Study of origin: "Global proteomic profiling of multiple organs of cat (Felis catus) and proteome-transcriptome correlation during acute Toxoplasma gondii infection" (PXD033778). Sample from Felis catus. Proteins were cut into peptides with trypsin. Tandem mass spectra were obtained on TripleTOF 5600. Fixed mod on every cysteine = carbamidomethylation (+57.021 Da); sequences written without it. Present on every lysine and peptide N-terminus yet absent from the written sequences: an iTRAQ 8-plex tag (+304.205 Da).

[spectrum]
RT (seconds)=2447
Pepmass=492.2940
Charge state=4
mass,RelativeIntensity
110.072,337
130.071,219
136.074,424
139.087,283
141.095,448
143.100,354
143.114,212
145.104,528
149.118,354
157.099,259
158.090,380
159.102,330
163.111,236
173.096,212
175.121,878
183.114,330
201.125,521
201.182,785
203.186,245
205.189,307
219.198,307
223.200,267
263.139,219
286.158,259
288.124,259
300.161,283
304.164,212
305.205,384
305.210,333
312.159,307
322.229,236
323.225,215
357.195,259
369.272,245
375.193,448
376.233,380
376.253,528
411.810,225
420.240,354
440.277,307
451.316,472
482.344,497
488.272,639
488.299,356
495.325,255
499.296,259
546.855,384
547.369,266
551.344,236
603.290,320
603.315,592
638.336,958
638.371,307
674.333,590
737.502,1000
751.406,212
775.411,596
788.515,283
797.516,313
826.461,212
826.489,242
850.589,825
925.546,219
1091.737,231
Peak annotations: 175.121: y1 +R, 304.164: y2 +E, 375.193: y3 +A, 488.272: y4 +L, 603.315: y5 +D, 674.333: y6 +A, 737.502: b1 +K, 850.589: b2 +L, 482.344: b3 2+ +L, 546.855: b4 2+ +E, 158.090: y1-NH3, 357.195: y3-H2O, 305.210: cleaved tag
Best match: KLLEVTADLAER
Confidence in the match: firm
Modified residues: only the fixed ones; Formula: C73[13C]14H152N22[15N]2O26; Mass error: -12.7 ppm; Intensity explained: 29%; Bond coverage: 10 of 11; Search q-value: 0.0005; Protein's organism: Felis catus; Order not shown by the fragments: V5-T6